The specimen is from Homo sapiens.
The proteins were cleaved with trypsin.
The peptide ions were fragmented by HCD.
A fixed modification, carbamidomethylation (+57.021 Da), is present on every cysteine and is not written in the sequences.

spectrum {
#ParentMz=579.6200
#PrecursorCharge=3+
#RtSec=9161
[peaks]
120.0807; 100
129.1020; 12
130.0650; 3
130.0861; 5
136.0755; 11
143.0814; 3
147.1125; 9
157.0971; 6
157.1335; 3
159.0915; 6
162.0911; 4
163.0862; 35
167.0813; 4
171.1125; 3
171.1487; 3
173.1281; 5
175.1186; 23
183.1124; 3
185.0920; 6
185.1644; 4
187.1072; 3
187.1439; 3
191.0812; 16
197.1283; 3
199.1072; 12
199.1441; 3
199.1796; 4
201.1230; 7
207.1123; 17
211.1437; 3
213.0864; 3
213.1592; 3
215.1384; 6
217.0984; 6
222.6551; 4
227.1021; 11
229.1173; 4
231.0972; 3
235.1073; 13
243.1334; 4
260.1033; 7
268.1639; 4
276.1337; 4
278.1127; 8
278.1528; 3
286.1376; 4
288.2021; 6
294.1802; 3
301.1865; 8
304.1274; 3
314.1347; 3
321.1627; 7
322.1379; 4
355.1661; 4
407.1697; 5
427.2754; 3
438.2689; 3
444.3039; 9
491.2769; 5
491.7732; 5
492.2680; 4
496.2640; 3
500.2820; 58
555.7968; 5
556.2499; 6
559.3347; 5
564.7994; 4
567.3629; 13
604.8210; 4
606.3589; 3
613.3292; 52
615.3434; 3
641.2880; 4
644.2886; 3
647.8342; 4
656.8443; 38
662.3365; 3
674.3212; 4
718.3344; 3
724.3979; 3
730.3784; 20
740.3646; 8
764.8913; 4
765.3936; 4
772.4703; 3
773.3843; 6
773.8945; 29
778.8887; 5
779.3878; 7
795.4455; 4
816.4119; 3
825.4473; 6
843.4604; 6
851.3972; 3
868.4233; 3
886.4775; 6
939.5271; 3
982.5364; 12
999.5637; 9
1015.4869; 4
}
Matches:
#1 [Carbamyl]-FSFSPEPTLEDIRR (prob. 0.99)
Mods: carbamylation on the N-terminus; Theoretical neutral mass: 1735.8529 Da; Share of listed intensity explained: 70%; Protein: dCTP pyrophosphatase 1 (DCTPP1, Q9H773); Residues: 23-36; Species: Homo sapiens; Observed mass: 1735.838 Da
Marked peaks: 120.0807 -> imm. F | 157.0971 -> int. SP-CO | 163.0862 -> a1 | 167.0813 -> int. SP-H2O | 171.1125 -> int. PT-CO | 175.1186 -> y1 | 185.0920 -> int. SP | 187.1439 -> int. TL-CO | 191.0812 -> b1 | 197.1283 -> int. TL-H2O | 199.1072 -> int. PT | 201.1230 -> int. DI-CO | 207.1123 -> int. SF-CO | 215.1384 -> int. TL | 217.0984 -> int. SF-H2O | 222.6551 -> y3(2+) | 227.1021 -> int. PE | 229.1173 -> int. DI | 235.1073 -> int. SF | 243.1334 -> int. LE | 260.1033 -> b2-H2O | 278.1127 -> b2 | 304.1274 -> int. SFS-H2O | 314.1347 -> int. SPE | 322.1379 -> int. SFS | 407.1697 -> b3-H2O | 427.2754 -> y3-NH3 | 444.3039 -> y3 | 491.2769 -> y8-H2O(2+) | 491.7732 -> y8-NH3(2+) | 500.2820 -> y8(2+) | 555.7968 -> y9-H2O(2+) | 559.3347 -> y4 | 564.7994 -> y9(2+) | 604.8210 -> y10-NH3(2+) | 613.3292 -> y10(2+) | 647.8342 -> y11-H2O(2+) | 656.8443 -> y11(2+) | 730.3784 -> y12(2+) | 764.8913 -> y13-H2O(2+) | 765.3936 -> y13-H2O(2+) isotope | 773.8945 -> y13(2+) | 982.5364 -> y8-NH3 | 999.5637 -> y8